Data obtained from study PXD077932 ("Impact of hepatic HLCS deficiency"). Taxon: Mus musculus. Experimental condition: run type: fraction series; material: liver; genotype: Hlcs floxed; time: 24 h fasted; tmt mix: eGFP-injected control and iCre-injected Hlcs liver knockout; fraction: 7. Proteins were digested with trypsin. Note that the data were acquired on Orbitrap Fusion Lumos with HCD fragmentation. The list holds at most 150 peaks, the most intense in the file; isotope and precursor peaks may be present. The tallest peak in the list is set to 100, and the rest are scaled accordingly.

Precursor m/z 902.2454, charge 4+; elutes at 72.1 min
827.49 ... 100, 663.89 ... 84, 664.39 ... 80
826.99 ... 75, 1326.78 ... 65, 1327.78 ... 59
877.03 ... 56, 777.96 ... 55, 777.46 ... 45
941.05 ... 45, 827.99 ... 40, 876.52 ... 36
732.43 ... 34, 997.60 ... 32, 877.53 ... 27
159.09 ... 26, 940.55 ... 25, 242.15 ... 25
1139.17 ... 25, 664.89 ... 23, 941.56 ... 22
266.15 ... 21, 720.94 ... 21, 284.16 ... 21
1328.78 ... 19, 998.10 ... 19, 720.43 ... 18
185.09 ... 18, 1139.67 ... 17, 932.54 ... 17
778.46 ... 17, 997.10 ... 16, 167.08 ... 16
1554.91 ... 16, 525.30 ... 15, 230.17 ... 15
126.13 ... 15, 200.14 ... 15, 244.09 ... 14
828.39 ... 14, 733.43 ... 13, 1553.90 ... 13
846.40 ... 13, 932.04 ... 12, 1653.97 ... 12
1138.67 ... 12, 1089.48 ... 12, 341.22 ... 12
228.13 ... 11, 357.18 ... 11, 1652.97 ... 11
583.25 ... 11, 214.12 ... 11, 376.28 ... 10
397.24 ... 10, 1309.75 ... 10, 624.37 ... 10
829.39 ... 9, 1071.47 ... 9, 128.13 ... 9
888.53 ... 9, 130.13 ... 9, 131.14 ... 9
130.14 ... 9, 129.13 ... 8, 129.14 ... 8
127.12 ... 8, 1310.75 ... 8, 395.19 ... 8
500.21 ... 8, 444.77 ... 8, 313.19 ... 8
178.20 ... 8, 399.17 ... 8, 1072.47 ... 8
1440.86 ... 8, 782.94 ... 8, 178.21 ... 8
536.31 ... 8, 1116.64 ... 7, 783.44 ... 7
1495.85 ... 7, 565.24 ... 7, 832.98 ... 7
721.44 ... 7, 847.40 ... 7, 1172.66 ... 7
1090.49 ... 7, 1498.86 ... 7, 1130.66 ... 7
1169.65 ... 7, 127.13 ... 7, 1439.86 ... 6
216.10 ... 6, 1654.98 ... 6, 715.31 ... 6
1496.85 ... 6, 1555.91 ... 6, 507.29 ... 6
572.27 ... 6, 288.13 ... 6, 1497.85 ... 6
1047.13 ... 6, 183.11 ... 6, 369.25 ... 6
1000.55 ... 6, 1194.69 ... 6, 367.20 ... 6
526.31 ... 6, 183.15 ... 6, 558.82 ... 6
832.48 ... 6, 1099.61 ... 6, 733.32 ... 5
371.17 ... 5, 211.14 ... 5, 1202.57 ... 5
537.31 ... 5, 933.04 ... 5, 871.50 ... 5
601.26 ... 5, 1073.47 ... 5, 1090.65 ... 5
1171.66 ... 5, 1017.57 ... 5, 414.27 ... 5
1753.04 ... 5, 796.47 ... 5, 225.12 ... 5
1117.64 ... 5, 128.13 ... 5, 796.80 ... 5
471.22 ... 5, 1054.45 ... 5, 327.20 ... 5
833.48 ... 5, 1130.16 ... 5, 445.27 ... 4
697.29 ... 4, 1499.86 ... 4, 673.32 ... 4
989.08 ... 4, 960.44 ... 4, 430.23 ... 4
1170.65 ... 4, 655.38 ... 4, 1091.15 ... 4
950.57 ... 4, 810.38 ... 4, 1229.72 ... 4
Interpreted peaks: [(126.13, "tag reporter"), (127.12, "tag reporter"), (127.13, "tag reporter"), (128.13, "tag reporter"), (128.13, "tag reporter"), (129.13, "tag reporter"), (129.14, "tag reporter"), (130.13, "tag reporter"), (130.14, "tag reporter"), (131.14, "tag reporter"), (159.09, "imm. W"), (167.08, "internal-PS-18"), (183.15, "internal-LP-28"), (185.09, "internal-PS"), (200.14, "internal-NI-28"), (211.14, "internal-LP"), (214.12, "internal-VN"), (216.10, "internal-TN"), (228.13, "internal-NI"), (230.17, "intact tag"), (242.15, "internal-IQ"), (244.09, "internal-NE"), (266.15, "internal-PSV-18"), (284.16, "internal-PSV"), (288.13, "internal-TW"), (313.19, "internal-VVN"), (327.20, "internal-QVV"), (341.22, "internal-VLQ"), (357.18, "internal-INE"), (376.28, "y1"), (397.24, "internal-PSVL"), (399.17, "b3-18"), (430.23, "internal-TTNI"), (444.77, "y5^2"), (445.27, "y5^2+i"), (471.22, "internal-NINE"), (500.21, "b4-18"), (525.30, "internal-PSVLQ"), (526.31, "internal-PSVLQ+i"), (536.31, "y2"), (558.82, "y7^2"), (601.26, "b5-18"), (624.37, "internal-PSVLQV"), (655.38, "y9-17^2"), (663.89, "y9^2"), (664.39, "y9^2+i"), (664.89, "y9^2+2i"), (715.31, "b6-18"), (720.43, "y10^2"), (720.94, "y10^2+i"), (721.44, "y10^2+2i"), (732.43, "y4"), (733.32, "b6"), (733.43, "y4+i"), (777.46, "y11^2"), (777.96, "y11^2+i"), (778.46, "y11^2+2i"), (826.99, "y12^2"), (827.49, "y12^2+i"), (827.99, "y12^2+2i"), (828.39, "b7-18"), (829.39, "b7-18+i"), (846.40, "b7"), (847.40, "b7+i"), (871.50, "y5-17"), (876.52, "y13^2"), (877.03, "y13^2+i"), (877.53, "y13^2+2i"), (888.53, "y5"), (932.04, "y14-17^2"), (932.54, "y14-17^2+i"), (933.04, "y14-17^2+2i"), (940.55, "y14^2"), (941.05, "y14^2+i"), (941.56, "y14^2+2i"), (960.44, "b8"), (997.10, "y15^2"), (997.60, "y15^2+i"), (998.10, "y15^2+2i"), (1000.55, "y6-17"), (1017.57, "y6"), (1071.47, "b9-18"), (1072.47, "b9-18+i"), (1073.47, "b9-18+2i"), (1089.48, "b9"), (1090.49, "b9+i"), (1099.61, "y7-17"), (1116.64, "y7"), (1117.64, "y7+i"), (1130.16, "y18-17^2"), (1130.66, "y18-17^2+i"), (1138.67, "y18^2"), (1139.17, "y18^2+i"), (1139.67, "y18^2+2i"), (1202.57, "b10"), (1229.72, "y8"), (1309.75, "y9-17"), (1310.75, "y9-17+i"), (1326.78, "y9"), (1327.78, "y9+i"), (1328.78, "y9+2i"), (1439.86, "y10"), (1440.86, "y10+i"), (1553.90, "y11"), (1554.91, "y11+i"), (1555.91, "y11+2i"), (1652.97, "y12"), (1653.97, "y12+i"), (1654.98, "y12+2i")]
Suggested sequence: ETWTTNINEIQPSVLQVVNLPIVERPVC[Carbamidomethyl]K[TMT6plex]
Probability: 99%
Other candidates: none found
Elemental formula: C158[13C]4H266N41[15N]O48S
Intensity explained: 88%
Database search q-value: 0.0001
Organism: Mus musculus
Precursor neutral mass: 3604.952 Da